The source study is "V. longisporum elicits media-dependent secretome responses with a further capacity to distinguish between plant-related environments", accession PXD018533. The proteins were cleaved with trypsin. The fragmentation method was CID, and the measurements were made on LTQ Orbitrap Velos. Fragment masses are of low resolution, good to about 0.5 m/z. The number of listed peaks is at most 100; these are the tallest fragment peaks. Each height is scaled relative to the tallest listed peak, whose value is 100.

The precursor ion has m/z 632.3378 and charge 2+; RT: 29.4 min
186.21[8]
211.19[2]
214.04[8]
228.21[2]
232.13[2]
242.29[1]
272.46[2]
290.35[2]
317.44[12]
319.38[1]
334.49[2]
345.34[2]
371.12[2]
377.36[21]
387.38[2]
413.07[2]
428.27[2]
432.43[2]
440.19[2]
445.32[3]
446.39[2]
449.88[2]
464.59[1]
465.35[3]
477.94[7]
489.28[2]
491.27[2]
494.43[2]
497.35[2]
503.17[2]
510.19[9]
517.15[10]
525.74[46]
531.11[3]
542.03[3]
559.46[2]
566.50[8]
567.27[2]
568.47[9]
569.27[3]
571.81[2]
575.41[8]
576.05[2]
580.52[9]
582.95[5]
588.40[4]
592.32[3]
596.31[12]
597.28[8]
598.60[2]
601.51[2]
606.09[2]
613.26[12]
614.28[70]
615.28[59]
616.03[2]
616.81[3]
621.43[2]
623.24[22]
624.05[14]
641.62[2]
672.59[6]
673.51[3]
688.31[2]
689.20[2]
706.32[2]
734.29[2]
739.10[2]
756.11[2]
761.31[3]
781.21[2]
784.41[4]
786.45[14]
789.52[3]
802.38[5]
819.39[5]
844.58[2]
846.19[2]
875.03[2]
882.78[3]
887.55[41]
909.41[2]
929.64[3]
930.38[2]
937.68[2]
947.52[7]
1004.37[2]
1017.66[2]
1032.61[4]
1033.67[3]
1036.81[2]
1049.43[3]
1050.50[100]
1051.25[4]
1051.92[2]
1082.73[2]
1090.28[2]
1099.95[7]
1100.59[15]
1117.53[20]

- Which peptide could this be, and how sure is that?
  NVYTNNLQGLK - confident, 99%

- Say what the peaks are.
  y9 = 1050.50 | y9++ = 525.74 | y8 = 887.55 | parent-H2O++ = 623.24 | b3 = 377.36 | b10 = 1117.53 | b10-NH3 = 1100.59 | y7 = 786.45 | y3 = 317.44 | y10-H2O++ = 566.50 | a2 = 186.21 | y10++ or b5-NH3 = 575.41 | b2 = 214.04 | b8 = 947.52 | b7-NH3 = 802.38 | b7 = 819.39 | y9-H2O = 1032.61 | y4 = 445.32 | b5 = 592.32 | b6-NH3 = 689.20 | b9 = 1004.37